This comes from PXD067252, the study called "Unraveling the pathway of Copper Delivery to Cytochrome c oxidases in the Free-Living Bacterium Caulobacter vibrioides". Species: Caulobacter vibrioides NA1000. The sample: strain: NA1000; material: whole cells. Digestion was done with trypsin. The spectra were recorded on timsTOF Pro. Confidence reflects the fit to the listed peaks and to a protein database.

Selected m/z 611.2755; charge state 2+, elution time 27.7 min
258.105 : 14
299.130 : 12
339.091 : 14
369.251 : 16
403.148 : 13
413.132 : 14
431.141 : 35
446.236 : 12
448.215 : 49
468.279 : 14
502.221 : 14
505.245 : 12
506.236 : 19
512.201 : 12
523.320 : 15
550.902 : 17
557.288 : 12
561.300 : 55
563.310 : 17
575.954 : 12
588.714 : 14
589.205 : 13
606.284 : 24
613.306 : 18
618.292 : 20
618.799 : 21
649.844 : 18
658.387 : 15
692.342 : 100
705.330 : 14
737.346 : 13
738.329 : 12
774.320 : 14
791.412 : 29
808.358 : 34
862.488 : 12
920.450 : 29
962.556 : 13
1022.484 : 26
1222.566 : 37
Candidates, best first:
- DGEEVMLGDTR (99%)
Monoisotopic mass: 1220.5343 Da; Mass error: +1.7 ppm; Share of listed intensity explained: 40%; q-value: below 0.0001; Source protein: Hydroxyacylglutathione hydrolase (gloB, A0A0H3C4Z8); Residues: 94-104; Species: Caulobacter vibrioides; Measured neutral mass: 1220.536 Da; Order taken from the database: D1-E3, G8-R11
Fragment annotation:
- 448.215: y4
- 561.300: y5
- 692.342: y6
- 791.412: y7
- 920.450: y8
- 431.141: b4
- 413.132: b4-18
- 512.201: b5-18
- 403.148: a4